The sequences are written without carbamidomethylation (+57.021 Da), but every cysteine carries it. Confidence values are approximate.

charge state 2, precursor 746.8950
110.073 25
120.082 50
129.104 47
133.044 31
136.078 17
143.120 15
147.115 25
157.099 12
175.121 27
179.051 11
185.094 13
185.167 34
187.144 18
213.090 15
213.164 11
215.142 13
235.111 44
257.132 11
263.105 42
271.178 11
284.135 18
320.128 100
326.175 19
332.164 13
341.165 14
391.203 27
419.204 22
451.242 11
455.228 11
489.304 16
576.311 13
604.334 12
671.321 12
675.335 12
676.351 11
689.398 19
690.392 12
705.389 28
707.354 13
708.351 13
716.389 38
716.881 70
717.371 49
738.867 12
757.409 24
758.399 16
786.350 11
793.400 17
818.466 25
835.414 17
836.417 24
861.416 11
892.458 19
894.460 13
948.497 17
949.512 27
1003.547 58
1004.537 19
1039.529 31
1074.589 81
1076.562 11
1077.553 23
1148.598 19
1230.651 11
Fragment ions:
- 147.115: y1 +K
- 489.304: y4 +TQI
- 604.334: y5 +D
- 705.389: y6 +T
- 818.466: y7 +L
- 1003.547: y9 +GQ
- 1074.589: y10 +A
- 1230.651: y12 +GV
- 263.105: b2 +DF
- 320.128: b3 +G
- 419.204: b4 +V
- 129.104: y1-H2O
- 235.111: a2
- 391.203: a4
- 120.082: F immonium
Candidate sequences:
  DFGVAGQLTDTQIK (confident, 99%)
Mods: none | Chemical formula: C65H105N17O23 | Error: +12.4 ppm | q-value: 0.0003 | Observed mass: 1491.775 Da | Peptide ends: one end was not made by the enzyme | Stretches of unproven order: D1-F2, G6-Q7, T11-I13

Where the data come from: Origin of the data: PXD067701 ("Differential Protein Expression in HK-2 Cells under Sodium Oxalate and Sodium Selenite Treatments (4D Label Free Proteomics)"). This sample is of Homo sapiens origin. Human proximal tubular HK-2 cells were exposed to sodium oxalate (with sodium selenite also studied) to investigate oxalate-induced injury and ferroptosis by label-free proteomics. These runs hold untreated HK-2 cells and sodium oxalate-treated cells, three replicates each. Experimental condition: strain: HK-2; material: cells; treatment: sodium oxalate. The protease here was trypsin. The instrument in this experiment was Q Exactive; ions were fragmented by HCD.